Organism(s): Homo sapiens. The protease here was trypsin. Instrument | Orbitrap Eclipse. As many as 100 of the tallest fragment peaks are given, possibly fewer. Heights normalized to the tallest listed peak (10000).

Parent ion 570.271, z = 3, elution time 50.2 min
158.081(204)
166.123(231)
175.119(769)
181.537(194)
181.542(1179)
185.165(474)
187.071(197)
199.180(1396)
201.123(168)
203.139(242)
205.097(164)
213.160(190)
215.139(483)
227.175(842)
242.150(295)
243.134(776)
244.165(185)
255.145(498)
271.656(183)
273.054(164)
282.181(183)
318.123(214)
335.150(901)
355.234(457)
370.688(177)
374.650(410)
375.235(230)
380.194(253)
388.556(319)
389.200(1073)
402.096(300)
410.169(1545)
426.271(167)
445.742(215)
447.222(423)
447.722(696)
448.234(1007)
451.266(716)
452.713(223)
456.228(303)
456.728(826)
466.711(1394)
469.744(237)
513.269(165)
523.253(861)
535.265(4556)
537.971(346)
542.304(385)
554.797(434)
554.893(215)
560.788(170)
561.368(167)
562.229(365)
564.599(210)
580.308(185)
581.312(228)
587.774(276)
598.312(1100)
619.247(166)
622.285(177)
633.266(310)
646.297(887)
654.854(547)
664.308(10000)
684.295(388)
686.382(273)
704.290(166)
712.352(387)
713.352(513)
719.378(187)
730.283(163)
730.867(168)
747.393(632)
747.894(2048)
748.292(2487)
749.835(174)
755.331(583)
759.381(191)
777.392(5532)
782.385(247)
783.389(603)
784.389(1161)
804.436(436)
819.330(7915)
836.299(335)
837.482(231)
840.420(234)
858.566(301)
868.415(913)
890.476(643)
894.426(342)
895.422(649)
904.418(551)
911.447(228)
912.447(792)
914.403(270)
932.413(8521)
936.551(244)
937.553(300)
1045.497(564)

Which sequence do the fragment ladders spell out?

From precursor m/z 570.271 and charge 3+, the neutral mass comes to 1707.791 Da.

From a start of water plus a proton (19.018), the y ions read from the C-terminal end:
y1 175.119: +156.101 = R
y2 335.150: +160.031 = C(+57.02)
y3 448.234: +113.084 = L/I
y4 535.265: +87.031 = S
y5 664.308: +129.043 = E
y6 777.392: +113.084 = L/I
y7 890.476: +113.084 = L/I
Remaining mass between the last y ion and MH+: 818.32 = an unassigned stretch

b-ion ladder, read starting at the N-terminus, from a single proton (1.007):
b(n) 562.229: +561.222 = an unassigned stretch
b(n) 633.266: +71.037 = A
b(n) 748.292: +115.026 = D
b(n) 819.330: +71.038 = A
b(n) 932.413: +113.083 = L/I
b(n) 1045.497: +113.084 = L/I

Combined: [561.222 Da]ADALLESLC(+57.02)R. These steps give only the mass of each gap. Read L as L or I.

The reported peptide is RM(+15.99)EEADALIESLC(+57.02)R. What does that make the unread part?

- RM(+15.99)EE: calculated 561.222, observed 561.222
Its calculated mass is 1707.792 Da, and the precursor gives 1707.791.

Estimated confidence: 99%
Annotated peaks: 175.119 y1, 187.071 int(AD), 199.180 int(LI-CO), 201.123 int(SL), 215.139 int(IE-CO), 227.175 int(LI), 243.134 int(IE), 318.123 y2-NH3, 335.150 y2, 374.650 b6++, 380.194 y6-H2O++, 389.200 y6++, 410.169 b7++, 445.742 y7++, 448.234 y3, 466.711 b8++, 523.253 b9++, 535.265 y4, 562.229 b4, 564.599 parent-NH3+++, 587.774 b10++, 622.285 b11-H2O++, 633.266 b5, 646.297 y5-H2O, 664.308 y5, 684.295 b6-CH4SO, 730.283 b6-H2O, 748.292 b6, 755.331 b7-CH4SO, 759.381 y6-H2O, 777.392 y6, 819.330 b7, 868.415 b8-CH4SO, 890.476 y7, 904.418 a8, 914.403 b8-H2O, 932.413 b8, 1045.497 b9